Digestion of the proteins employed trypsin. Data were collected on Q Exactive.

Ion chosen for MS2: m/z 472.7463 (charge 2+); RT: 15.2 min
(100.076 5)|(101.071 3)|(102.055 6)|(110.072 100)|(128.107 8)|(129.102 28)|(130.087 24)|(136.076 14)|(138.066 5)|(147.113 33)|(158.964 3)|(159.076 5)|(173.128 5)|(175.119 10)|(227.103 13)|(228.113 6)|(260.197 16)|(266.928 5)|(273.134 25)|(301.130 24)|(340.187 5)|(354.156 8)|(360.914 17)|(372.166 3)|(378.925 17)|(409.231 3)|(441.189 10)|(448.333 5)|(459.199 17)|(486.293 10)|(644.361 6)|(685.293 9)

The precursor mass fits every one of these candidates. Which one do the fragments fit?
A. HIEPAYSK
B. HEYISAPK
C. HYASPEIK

C
For the b and y ions, the match counts are 1 for A, 1 for B and 8 for C.

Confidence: high, 99%
Fragment assignments:
- immonium E, 102.055
- immonium H, 110.072
- y1-18, 129.102
- y1-17, 130.087
- immonium Y, 136.076
- y1, 147.113
- int(AS), 159.076
- int(PE), 227.103
- y2, 260.197
- a2, 273.134
- b2, 301.130
- int(PEI), 340.187
- b3-18, 354.156
- b3, 372.166
- b4-18, 441.189
- b4, 459.199
- y4, 486.293
- y6, 644.361
- b6, 685.293